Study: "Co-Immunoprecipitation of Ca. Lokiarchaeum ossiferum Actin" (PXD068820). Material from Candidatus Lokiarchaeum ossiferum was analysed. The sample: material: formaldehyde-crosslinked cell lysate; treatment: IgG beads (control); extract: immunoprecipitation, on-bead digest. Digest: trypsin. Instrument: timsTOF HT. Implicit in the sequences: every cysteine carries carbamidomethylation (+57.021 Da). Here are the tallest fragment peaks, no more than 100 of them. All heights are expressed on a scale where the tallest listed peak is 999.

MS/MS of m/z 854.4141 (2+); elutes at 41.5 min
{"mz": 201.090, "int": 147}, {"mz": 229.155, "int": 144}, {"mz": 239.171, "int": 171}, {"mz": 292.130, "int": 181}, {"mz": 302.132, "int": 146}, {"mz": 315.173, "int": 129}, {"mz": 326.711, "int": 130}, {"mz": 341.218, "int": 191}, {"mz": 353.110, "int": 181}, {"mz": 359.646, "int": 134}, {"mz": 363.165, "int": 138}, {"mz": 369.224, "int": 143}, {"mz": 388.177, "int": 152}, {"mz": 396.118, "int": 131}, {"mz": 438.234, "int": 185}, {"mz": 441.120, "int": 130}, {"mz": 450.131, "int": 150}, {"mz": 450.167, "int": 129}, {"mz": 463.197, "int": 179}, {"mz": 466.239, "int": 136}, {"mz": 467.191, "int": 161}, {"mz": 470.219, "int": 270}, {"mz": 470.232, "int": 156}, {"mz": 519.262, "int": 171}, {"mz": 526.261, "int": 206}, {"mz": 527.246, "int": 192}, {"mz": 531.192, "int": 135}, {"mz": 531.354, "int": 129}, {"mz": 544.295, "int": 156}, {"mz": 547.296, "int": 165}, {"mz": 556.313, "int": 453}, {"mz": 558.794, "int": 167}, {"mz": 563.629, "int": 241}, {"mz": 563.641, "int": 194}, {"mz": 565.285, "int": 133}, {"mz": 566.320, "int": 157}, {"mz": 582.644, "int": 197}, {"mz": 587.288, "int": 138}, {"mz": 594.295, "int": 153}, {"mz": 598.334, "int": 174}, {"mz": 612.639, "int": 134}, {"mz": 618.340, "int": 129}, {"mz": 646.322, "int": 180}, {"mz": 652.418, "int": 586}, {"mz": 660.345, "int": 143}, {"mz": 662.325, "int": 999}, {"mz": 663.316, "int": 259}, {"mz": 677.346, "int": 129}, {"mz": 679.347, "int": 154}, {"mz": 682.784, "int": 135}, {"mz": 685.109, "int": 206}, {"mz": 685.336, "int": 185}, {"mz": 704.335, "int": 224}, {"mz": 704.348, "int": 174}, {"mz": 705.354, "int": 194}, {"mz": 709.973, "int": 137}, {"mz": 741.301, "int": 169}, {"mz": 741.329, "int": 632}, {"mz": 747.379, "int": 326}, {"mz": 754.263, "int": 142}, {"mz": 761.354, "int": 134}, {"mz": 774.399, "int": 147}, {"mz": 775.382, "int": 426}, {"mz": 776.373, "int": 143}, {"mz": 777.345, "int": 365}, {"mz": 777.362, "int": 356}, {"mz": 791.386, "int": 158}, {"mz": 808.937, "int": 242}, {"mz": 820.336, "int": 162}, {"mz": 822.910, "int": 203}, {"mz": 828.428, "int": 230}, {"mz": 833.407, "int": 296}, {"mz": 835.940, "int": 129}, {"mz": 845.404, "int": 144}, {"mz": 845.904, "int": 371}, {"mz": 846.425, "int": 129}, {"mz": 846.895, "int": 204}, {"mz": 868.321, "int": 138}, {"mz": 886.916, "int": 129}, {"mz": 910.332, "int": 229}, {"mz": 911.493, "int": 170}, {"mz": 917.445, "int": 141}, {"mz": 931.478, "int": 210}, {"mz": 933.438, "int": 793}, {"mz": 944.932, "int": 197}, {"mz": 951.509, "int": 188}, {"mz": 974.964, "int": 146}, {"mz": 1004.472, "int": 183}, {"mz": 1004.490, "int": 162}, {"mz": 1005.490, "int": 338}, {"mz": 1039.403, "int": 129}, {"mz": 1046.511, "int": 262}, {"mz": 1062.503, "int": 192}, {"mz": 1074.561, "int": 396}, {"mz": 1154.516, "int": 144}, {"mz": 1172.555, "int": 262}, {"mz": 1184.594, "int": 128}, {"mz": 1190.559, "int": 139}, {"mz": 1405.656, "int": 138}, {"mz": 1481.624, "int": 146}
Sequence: IISM[+15.9949]GWAGVDPSVM[+15.9949]GR (0.90)
Modified residues: oxidation on M4 and oxidation on M14 | Theoretical neutral mass: 1706.8120 Da | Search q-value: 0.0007 | Protein's organism: Candidatus Lokiarchaeum | Neutral mass: 1706.814 Da | Stretches of unproven order: S3-G5, G8-V9, S12-R16
Assigned peaks: 565.285 y(5); 598.334 y(6)-CH4SO; 662.325 y(6); 704.348 b(6); 741.329 y(14)^2+; 775.382 b(7); 777.362 y(7); 845.404 precursor-H2O^2+; 845.904 precursor-NH3^2+; 931.478 b(9); 933.438 y(9); 1004.490 y(10); 1046.511 b(10); 1172.555 y(11)-H2O; 1190.559 y(11); 1481.624 y(14)